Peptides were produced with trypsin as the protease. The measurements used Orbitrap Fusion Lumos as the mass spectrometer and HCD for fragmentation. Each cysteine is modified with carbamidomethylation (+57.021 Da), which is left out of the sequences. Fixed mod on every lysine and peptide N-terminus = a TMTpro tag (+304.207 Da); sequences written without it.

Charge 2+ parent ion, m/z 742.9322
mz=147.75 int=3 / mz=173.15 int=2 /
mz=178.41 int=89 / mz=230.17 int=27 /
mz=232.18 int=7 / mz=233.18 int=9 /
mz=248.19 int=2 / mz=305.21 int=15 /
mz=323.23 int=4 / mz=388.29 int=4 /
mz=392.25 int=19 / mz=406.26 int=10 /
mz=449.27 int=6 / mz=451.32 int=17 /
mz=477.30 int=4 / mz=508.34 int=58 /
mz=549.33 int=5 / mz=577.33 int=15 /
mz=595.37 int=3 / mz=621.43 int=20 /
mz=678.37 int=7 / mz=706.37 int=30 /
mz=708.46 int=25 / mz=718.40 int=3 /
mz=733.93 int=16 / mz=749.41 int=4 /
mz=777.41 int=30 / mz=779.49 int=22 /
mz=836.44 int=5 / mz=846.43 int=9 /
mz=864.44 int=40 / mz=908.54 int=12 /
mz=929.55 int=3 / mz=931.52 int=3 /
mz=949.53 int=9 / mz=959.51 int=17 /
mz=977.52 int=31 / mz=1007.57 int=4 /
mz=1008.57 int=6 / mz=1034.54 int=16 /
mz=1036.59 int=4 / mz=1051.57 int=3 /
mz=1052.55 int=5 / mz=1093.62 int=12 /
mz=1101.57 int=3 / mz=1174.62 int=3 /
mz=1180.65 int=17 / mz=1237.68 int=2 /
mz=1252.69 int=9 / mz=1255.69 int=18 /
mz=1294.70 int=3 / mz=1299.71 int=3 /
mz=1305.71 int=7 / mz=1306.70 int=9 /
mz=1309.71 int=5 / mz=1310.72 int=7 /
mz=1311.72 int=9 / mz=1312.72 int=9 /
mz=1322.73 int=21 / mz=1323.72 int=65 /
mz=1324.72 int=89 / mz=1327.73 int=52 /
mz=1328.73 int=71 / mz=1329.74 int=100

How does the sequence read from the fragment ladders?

The 2+ precursor ion, m/z 742.9322, has neutral mass 1483.850 Da.

y ions in order from the C-terminus, measured from water plus a proton (19.018):
y1 451.32: +432.30 = K(+304.21)
y2 508.34: +57.02 = G
y3 621.43: +113.09 = L/I
y4 708.46: +87.03 = S
y5 779.49: +71.03 = A
y6 908.54: +129.05 = E
y7 1036.59: +128.05 = Q
y8 1093.62: +57.03 = G
Gap from the last y ion to MH+: 391.24 = S with the terminal +304.21

b series, read from the N-terminus, beginning at a proton (1.007):
b1 392.25: +391.24 = S with the terminal +304.21
b2 449.27: +57.02 = G
b3 577.33: +128.06 = Q
b4 706.37: +129.04 = E
b5 777.41: +71.04 = A
b6 864.44: +87.03 = S
b7 977.52: +113.08 = L/I
b8 1034.54: +57.02 = G
From: last b ion; to: whole peptide (MH+ - H2O); difference: 432.31 = K(+304.21)

matched_peptide = SGQEASIGK; calculated_mass = 1483.849 Da. Note that the steps do not separate L from I.

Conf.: 99%
Identified fragments: tag ion at 305.21; b1 at 392.25; b2 at 449.27; y1 at 451.32; y2 at 508.34; a3 at 549.33; b3 at 577.33; y3 at 621.43; a4 at 678.37; b4 at 706.37; y4 at 708.46; prec-H2O²⁺ at 733.93; a5 at 749.41; b5 at 777.41; y5 at 779.49; a6 at 836.44; b6-H2O at 846.43; b6 at 864.44; y6 at 908.54; a7 at 949.53; b7-H2O at 959.51; b7 at 977.52; b8 at 1034.54; y7 at 1036.59; y8 at 1093.62